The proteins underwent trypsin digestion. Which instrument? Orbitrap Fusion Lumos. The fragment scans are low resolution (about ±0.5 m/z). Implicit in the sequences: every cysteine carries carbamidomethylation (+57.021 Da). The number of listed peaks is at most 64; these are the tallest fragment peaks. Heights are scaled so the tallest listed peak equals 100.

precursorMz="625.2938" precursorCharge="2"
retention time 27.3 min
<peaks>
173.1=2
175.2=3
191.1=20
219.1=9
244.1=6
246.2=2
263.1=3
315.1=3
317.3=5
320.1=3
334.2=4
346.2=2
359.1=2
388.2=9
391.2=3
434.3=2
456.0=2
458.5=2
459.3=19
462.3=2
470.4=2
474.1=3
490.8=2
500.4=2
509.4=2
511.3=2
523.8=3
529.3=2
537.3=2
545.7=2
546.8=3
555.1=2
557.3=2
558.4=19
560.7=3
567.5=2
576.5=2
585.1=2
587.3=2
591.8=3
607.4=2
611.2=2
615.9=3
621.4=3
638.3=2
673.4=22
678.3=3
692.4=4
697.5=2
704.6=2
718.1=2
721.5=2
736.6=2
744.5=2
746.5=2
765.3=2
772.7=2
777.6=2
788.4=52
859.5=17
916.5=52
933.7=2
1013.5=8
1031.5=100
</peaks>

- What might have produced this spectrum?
  AFDGADDVAAAAR - 99%

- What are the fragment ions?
  - y11, 1031.5
- y10, 916.5
- y8, 788.4
- y7, 673.4
- a2, 191.1
- y5, 459.3
- y6, 558.4
- y9, 859.5
- b2, 219.1
- y4, 388.2
- y11-H2O, 1013.5
- y3, 317.3
- b3, 334.2
- b7, 692.4
- y1, 175.2
- b4, 391.2
- y2, 246.2

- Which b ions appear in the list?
  b2, b3, b4 and b7.

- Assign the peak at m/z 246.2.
  m/z 246.2 is identified as y2, representing the last 2 residues (AR), charge 1+.